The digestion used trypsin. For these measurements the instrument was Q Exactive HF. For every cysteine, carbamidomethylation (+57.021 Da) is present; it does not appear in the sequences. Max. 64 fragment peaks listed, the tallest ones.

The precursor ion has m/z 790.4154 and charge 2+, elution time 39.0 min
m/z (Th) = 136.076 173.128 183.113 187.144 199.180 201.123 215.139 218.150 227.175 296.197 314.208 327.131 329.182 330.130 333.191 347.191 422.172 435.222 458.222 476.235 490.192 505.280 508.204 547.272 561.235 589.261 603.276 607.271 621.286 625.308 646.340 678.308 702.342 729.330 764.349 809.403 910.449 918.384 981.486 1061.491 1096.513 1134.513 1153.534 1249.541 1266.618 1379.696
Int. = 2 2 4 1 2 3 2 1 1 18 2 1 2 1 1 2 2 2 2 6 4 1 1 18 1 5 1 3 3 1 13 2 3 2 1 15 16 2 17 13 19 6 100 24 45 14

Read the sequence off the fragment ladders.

The precursor ion (m/z 790.4154, charge 2+) has a neutral mass of 1578.816 Da.

y ions in order from the C-terminus, measured from water plus a proton (19.018):
y2 218.150: +199.132 = a gap that could be A + K
y3 347.191: +129.041 = E
y4 476.235: +129.044 = E
y5 547.272: +71.037 = A
y6 646.340: +99.068 = V
y7 809.403: +163.063 = Y
y8 910.449: +101.046 = T
y9 981.486: +71.037 = A
y10 1096.513: +115.027 = D
y11 1153.534: +57.021 = G
y12 1266.618: +113.084 = L/I
y13 1379.696: +113.078 = L/I
Subtract the last y ion from the whole peptide (MH+): 200.13 = a gap that could be L/I + S, or T + V

From a start of one proton (1.007), the b ions read from the N-terminal end:
b2 201.123: +200.116 = a gap that could be L/I + S, or T + V
b3 314.208: +113.085 = L/I

The steps fix (200.116 Da)LLGDATYVAEE(199.132 Da), where a mass stands for residues that they leave open. Mass does not tell L from I, so L stands for either.

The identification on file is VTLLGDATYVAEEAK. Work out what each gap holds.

200.116 = VT (calculated 200.116)
199.132 = AK (calculated 199.132)
The peptide's calculated mass is 1578.814 Da.

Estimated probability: 0.99
Peak labels:
m/z 136.076: immonium Y
m/z 173.128: a2
m/z 183.113: b2-H2O
m/z 187.144: internal-TL-CO
m/z 199.180: internal-LL-CO
m/z 201.123: b2
m/z 215.139: internal-TL
m/z 218.150: y2
m/z 227.175: internal-LL
m/z 296.197: b3-H2O
m/z 314.208: b3
m/z 329.182: y3-H2O
m/z 330.130: internal-AEE
m/z 347.191: y3
m/z 435.222: internal-ATYV
m/z 458.222: y4-H2O
m/z 476.235: y4
m/z 547.272: y5
m/z 646.340: y6
m/z 809.403: y7
m/z 910.449: y8
m/z 981.486: y9
m/z 1096.513: y10
m/z 1153.534: y11
m/z 1266.618: y12
m/z 1379.696: y13